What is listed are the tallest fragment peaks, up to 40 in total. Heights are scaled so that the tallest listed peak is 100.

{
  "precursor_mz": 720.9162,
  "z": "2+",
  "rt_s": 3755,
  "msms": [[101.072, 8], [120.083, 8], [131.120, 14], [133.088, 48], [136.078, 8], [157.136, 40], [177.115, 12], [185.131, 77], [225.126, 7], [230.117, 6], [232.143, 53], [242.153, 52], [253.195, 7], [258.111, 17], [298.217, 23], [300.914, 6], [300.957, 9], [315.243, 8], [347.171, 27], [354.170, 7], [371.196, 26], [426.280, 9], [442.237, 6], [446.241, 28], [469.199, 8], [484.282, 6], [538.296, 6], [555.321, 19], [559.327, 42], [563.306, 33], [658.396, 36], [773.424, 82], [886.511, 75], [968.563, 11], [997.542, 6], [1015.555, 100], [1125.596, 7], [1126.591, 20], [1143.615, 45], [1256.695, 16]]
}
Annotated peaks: Imm-Q 101.072 | a2 157.136 | b2 185.131 | QE-CO internal 230.117 | y2 232.143 | LQ internal 242.153 | QE internal 258.111 | b3 298.217 | y3 347.171 | LQE internal 371.196 | b4 426.280 | y4 446.241 | LLQE internal 484.282 | b5-NH3 538.296 | b5 555.321 | y5 559.327 | y10-H2O²⁺ 563.306 | y6 658.396 | y7 773.424 | y8 886.511 | y9-H2O 997.542 | y9 1015.555 | y10-H2O 1125.596 | y10-NH3 1126.591 | y10 1143.615 | y11 1256.695
First choice: ALLQEIDVLVDGR
Chance of being right: 99%
Modifications: none
Formula: C63H109N17O21
Monoisotopic mass: 1439.7984 Da
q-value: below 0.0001
Neutral mass: 1439.818 Da

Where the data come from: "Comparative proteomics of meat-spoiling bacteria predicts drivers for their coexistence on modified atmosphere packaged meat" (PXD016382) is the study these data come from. The sample: material: bacterial cells; medium: meat simulation medium; time: exponential growth phase. The sample was digested using trypsin. Fragmentation by HCD; spectra measured on Q Exactive HF-X.